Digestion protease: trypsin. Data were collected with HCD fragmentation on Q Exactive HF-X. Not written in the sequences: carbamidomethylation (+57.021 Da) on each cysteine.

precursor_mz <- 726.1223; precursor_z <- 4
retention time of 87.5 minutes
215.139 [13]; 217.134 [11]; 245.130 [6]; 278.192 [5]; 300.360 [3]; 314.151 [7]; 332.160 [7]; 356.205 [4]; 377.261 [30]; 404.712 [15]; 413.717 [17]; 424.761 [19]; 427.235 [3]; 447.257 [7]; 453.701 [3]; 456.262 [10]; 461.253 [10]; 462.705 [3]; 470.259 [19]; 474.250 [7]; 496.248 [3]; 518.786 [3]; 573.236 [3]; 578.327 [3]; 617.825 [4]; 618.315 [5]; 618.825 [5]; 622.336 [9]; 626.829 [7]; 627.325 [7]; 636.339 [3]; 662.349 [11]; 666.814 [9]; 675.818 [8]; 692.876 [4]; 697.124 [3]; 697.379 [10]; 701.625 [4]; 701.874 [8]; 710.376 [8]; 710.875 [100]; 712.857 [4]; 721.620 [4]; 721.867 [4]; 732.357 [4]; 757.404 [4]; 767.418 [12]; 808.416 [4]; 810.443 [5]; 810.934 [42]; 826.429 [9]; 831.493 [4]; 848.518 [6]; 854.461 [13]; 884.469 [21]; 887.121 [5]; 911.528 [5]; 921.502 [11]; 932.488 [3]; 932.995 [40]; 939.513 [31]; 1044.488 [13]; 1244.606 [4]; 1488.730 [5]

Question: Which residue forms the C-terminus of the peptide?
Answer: Residue: arginine (R).

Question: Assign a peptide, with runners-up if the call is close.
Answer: ELTNR(+6)HS(ph)LPFSLPSQMEPR(+6)PDVPR(+6) - strong; or ELT(ph)NR(+6)HSLPFSLPSQMEPR(+6)PDVPR(+6) - very weak

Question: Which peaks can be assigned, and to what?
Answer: y2 278.19, y3 377.26, y7 848.52, y7++ 424.76, y11++ 662.35, y12++ 710.88, y12+++ 474.25, y13++ 767.42, y14++ 810.93, y15++ 884.47, y16++ 933.00, y16+++ 622.34, y22+++ 887.12, b6 757.40, b7++ 462.71, y7-NH3 831.49, y12-H2O++ 701.87, b7-H3PO4 826.43, b7-H3PO4++ 413.72, b7-H2O++ 453.70, b8-H3PO4 939.51, b8-H3PO4++ 470.26, b9-H3PO4++ 518.79, b11-H2O++ 675.82, b12-H2O++ 732.36, a2 215.14, precursor-H3PO4++++ 701.63, precursor-H2O++++ 721.62, precursor-NH3++++ 721.87, int. PF-CO 217.13, int. PF 245.13, int. PFS-H2O 314.15, int. PFS 332.16, int. PSQME 573.24

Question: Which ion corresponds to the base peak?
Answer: m/z 710.875, ion y12++, the last 12 residues (PSQMEPRPDVPR), charge 2+.

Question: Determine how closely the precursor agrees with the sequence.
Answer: The theoretical value, m/z 726.1198, yields a relative error of +3.4 ppm.